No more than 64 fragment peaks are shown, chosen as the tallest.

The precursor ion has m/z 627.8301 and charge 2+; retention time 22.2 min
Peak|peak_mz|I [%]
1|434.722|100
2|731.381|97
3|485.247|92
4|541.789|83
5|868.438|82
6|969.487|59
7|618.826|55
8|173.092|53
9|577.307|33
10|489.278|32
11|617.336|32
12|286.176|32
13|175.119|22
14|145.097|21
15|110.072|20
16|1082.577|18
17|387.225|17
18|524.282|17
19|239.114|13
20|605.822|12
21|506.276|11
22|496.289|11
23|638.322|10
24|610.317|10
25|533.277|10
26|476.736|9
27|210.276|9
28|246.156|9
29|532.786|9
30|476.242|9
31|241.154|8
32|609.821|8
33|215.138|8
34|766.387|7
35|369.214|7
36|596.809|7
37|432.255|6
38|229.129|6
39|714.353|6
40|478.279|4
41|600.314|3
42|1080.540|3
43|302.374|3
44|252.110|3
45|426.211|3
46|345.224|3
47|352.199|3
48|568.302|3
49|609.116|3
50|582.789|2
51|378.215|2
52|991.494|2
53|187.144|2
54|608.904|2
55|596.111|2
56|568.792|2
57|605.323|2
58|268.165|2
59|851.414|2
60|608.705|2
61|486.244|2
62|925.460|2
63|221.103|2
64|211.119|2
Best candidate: TALTHNQGSVAR
ID confidence: secure
Modified residues: none
Chemical formula: C51H87N19O18
Backbone bonds with an ion: 11 of 11
Protein match: Dual specificity testis-specific protein kinase 1 (TESK1, Q15569)
Protein positions: 327-338
Assigned peaks:
imm(H)	110.072
a2	145.097
b2	173.092
y1	175.119
internal LT-CO	187.144
internal TH-CO	211.119
internal LT	215.138
internal TH-H2O	221.103
y2-NH3	229.129
internal TH	239.114
y2	246.156
internal HN	252.110
b3-H2O	268.165
b3	286.176
y3	345.224
internal LTH	352.199
b4-H2O	369.214
b4	387.225
y8-NH3^2+	426.211
y4	432.255
y8^2+	434.722
y9-H2O^2+	476.242
y9-NH3^2+	476.736
y9^2+	485.247
y5	489.278
a5	496.289
b5-H2O	506.276
b5	524.282
y10-H2O^2+	532.786
y10-NH3^2+	533.277
y10^2+	541.789
y11-H2O^2+	568.302
y11-NH3^2+	568.792
y11^2+	577.307
y6-NH3	600.314
y6	617.336
parent-H2O^2+	618.826
b6	638.322
y7-NH3	714.353
y7	731.381
b7	766.387
y8-NH3	851.414
y8	868.438
y9	969.487
b10-H2O	991.494
b11	1080.540
y10	1082.577

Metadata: The sample was taken from Homo sapiens. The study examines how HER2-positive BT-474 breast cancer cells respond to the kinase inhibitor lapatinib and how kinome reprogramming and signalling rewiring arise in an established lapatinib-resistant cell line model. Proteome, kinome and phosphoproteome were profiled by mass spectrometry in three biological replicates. Conditions of this sample: material: cultured breast cancer cells. Cleavage enzyme: trypsin. MS2 fragmentation method: HCD.